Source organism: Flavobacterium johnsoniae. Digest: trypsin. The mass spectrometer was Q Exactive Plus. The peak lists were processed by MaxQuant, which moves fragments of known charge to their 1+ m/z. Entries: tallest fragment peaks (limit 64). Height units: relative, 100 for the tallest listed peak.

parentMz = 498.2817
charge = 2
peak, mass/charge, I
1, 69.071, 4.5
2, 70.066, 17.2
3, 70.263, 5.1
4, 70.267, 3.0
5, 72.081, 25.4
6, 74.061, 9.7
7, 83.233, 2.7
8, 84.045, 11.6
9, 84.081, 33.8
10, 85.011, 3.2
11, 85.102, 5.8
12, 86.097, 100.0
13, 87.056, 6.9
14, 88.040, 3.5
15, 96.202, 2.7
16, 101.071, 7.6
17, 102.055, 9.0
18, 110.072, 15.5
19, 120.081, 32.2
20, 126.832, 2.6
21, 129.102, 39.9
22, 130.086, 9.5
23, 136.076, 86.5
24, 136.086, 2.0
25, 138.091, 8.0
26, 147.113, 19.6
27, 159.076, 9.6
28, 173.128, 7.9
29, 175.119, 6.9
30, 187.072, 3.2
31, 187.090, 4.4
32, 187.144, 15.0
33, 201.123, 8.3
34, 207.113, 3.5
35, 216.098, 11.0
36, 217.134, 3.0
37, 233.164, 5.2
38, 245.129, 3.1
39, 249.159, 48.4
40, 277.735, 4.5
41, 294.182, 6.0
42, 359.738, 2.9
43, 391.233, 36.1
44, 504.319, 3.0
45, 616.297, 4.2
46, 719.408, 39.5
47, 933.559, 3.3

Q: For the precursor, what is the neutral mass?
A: The expression (m/z − 1.00728) × 2 evaluates to 994.549 Da.

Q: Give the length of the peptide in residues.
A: It contains 8 residues.

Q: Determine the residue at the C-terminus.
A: Lysine, written K.

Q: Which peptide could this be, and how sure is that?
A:
1. YISQIPFK 95%

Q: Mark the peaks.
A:
| m/z | ion |
|---|---|
| 70.066 | P immonium |
| 84.045 | Q-NH3 immonium |
| 84.081 | K-NH3 immonium |
| 86.097 | L/I immonium |
| 101.071 | Q immonium |
| 120.081 | F immonium |
| 129.102 | y1-H2O |
| 130.086 | y1-NH3 |
| 136.076 | Y immonium |
| 147.113 | y1 |
| 173.128 | int IS-CO |
| 201.123 | int IS |
| 216.098 | int SQ |
| 217.134 | int PF-CO |
| 245.129 | int PF |
| 249.159 | a2 |
| 294.182 | y2 |
| 391.233 | y3 |
| 504.319 | y4 |
| 719.408 | y6 |

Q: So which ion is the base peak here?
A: mz=86.097; ion=L/I immonium; description=the immonium ion of leucine or isoleucine

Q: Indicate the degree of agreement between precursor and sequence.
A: Using the theoretical m/z of 498.2817, one obtains an error of +0.1 ppm.

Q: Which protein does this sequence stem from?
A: NlpC/P60 family protein (SAMN05444388_104305, A0A1M5MU80), residues 22 to 29.